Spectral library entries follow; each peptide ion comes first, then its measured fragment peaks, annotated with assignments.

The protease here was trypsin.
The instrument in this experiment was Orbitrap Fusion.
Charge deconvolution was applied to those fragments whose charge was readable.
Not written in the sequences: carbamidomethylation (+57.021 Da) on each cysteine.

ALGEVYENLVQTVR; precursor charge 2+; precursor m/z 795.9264
1121.59:9999 <y9>
958.53:4953 <y8>
157.13:4721 <a2>
829.49:3530 <y7>
1220.67:2988 <y10>
185.13:2807 <b2>
371.19:2719 <b4>
602.37:2368 <y5>
187.07:2348 <internal-GE>
242.15:2282 <b3>
286.14:2270 <internal-GEV>
276.14:2239
503.29:2152 <y4>
1406.71:1719
1216.63:1608 <b11>
175.12:1595 <y1>
136.08:1587 <imm Y>
173.13:1241 <internal-TV-CO>
760.38:1172
343.20:1167 <a4>
375.24:1139 <y3>
300.15:1113 <internal-LGE>
120.08:1022
357.18:965 <internal-ENL>
205.10:935
442.26:900 <a5>
973.49:879
159.09:873
715.45:803 <y6>
110.07:729
233.13:659
470.26:567 <b5>
171.11:511 <internal-LG>
425.24:485
220.96:479
433.21:472
178.05:447
235.14:426
201.12:422 <internal-TV>
228.13:390 <internal-NL>
347.21:387
1102.54:386
258.11:361
159.08:352 <internal-GE-CO>
1104.56:352 <y9-NH3>
101.07:331 <imm Q>
274.19:321 <y2>
817.48:299
130.07:293
229.12:279 <internal-EV>
261.13:275
941.51:260 <y8-NH3>
143.12:259 <internal-LG-CO>
399.22:251 <internal-LGEV>
520.25:248
212.10:247
293.11:238 <internal-YE>
185.17:227
183.11:224 <internal-TV-H2O>
304.16:224
1349.70:220 <y11>
662.32:215
353.18:204 <b4-H2O>
619.29:194
How sure: 99%

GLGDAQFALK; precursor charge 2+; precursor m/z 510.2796
143.12:9999 <a2>
212.02:4152
849.45:3562 <y8>
194.01:2839
125.98:2544
171.11:1865 <b2>
214.02:1565
210.03:1308
129.10:1192 <y1-H2O>
196.01:1059
178.05:1012
192.01:961
677.40:905 <y6>
123.99:817
147.11:814 <y1>
297.05:767
120.08:704 <imm F>
341.22:687
127.98:656
167.99:619
180.05:554
296.04:550
478.30:549 <y4>
254.03:438
130.09:438 <y1-NH3>
260.20:413 <y2>
590.25:394
331.23:382 <y3>
200.10:381 <internal-AQ>
173.13:274
101.07:273 <imm Q>
244.09:265 <internal-GDA>
103.00:251
127.05:243
792.43:240 <y7>
176.02:236
347.17:232 <internal-AQF>
299.04:232
244.17:212
228.14:211 <b3>
236.02:207
606.36:177 <y5>
502.20:163
136.08:160
166.00:149
173.06:142 <internal-GD>
157.13:137
295.05:134
187.14:129
372.15:117 <internal-GDAQ>
519.22:111
354.14:105
169.99:103
294.05:101
703.34:101
160.04:101
812.30:101
How sure: 99%

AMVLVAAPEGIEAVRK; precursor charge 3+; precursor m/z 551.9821
129.10:9999 <y1-H2O>
136.08:6943
120.08:5829
171.11:5756
175.09:4965 <a2>
127.09:4741
203.08:4648 <b2>
143.12:4406
213.16:4314
185.17:3930
147.11:3701 <y1>
998.55:3647 <y9>
499.78:3501 <y9++>
210.03:3210
634.35:3208
178.05:3186
130.09:3120 <y1-NH3>
457.24:2988
284.20:2680 <internal-LVA>
218.15:2345
772.45:2297 <y7>
159.09:2225
110.07:2215
302.15:1903 <b3>
639.21:1739
773.42:1714
175.12:1642
1140.63:1610 <y11>
638.21:1581
242.15:1571 <internal-VAA>
227.10:1487
102.06:1380 <imm E>
157.13:1310
146.06:1267
329.19:1258
169.13:1243
123.73:1161
226.12:1084
820.44:1059
474.27:1017
793.37:1003
901.51:966 <y8>
141.10:950
159.08:944
658.40:929
355.23:923 <internal-LVAA>
302.42:915
299.06:898
370.21:872
389.18:869
223.11:854
626.34:851
415.64:842
535.31:839 <y10++>
785.81:829
160.04:828
313.56:789
How sure: 99%

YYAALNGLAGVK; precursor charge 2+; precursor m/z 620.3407
136.08:9999 <imm Y>
299.14:5878 <a2>
913.54:2416 <y10>
120.08:1824
327.13:1715 <b2>
192.02:1672
178.05:1583
129.10:1232 <y1-H2O>
160.04:953
244.17:863
123.99:859
210.03:846
842.51:810 <y9>
658.38:774 <y7>
175.12:732
466.28:710
374.24:673 <y4>
264.05:658
398.17:657 <b3>
790.41:650
484.28:649
262.06:641
219.06:600
771.47:595 <y8>
147.11:581 <y1>
169.10:575
101.07:567
294.05:531
159.09:522
252.04:478
130.09:470 <y1-NH3>
127.09:432
284.03:420
110.07:391
201.12:372
141.10:350
220.54:349
254.11:344
544.35:341 <y6>
959.55:327
166.00:321
745.41:317
143.12:311
843.50:296
792.40:294
115.02:293
858.51:291
580.28:285
1076.61:285 <y11>
211.14:265
215.03:263
226.12:242
183.15:218
228.14:209
144.05:206
170.06:205
306.14:201 <internal-YAA>
143.58:201
130.06:199
303.20:178 <y3>
143.08:176 <internal-AA>
299.17:170
199.18:168
298.10:167
How sure: 99%